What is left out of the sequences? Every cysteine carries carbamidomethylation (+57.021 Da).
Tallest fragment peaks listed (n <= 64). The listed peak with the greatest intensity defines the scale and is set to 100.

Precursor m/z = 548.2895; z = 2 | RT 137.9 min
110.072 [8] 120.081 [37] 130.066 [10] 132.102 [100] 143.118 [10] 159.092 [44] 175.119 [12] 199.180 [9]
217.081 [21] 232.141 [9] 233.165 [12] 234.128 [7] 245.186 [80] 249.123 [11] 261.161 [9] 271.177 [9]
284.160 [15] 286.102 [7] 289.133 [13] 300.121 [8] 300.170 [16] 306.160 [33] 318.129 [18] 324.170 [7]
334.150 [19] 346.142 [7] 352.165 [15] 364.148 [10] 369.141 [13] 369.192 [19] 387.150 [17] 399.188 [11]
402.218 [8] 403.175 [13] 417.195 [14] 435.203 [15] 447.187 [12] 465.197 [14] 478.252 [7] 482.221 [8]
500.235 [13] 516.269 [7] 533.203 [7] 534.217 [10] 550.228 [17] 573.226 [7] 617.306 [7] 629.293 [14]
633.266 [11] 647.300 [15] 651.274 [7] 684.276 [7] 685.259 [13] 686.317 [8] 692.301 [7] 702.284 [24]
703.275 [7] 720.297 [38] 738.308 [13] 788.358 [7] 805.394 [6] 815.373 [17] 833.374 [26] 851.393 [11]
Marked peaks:
132.102 y1 +L
245.186 y2 +I
334.150 b2 +WF
435.203 b3 +T
550.228 b4 +D
651.274 b5 +T
738.308 b6 +S
851.393 b7 +I
417.195 b3-H2O
633.266 b5-H2O
720.297 b6-H2O
833.374 b7-H2O
306.160 a2
217.081 internal TD
249.123 internal FT
300.121 internal TDT-H2O
318.129 internal TDT
346.142 internal FTD-H2O
364.148 internal FTD
465.197 internal FTDT
120.081 immonium F
159.092 immonium W
Plausible peptides: {"WFTDTSIIL": "99%"}
PTMs: none
Formula: C53H78N10O15
Calculated monoisotopic mass: 1094.5648 Da
Precursor error: -0.3 ppm
Share of listed intensity explained: 55%
Order taken from the database: W1-F2

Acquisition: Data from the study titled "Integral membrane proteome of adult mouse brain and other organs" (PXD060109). The sample originates from Mus musculus. Sample details: genotype: wild type; material: spleen; extract: integral membrane fraction (carbonate-extracted); time: adult. The peptides result from digestion with trypsin.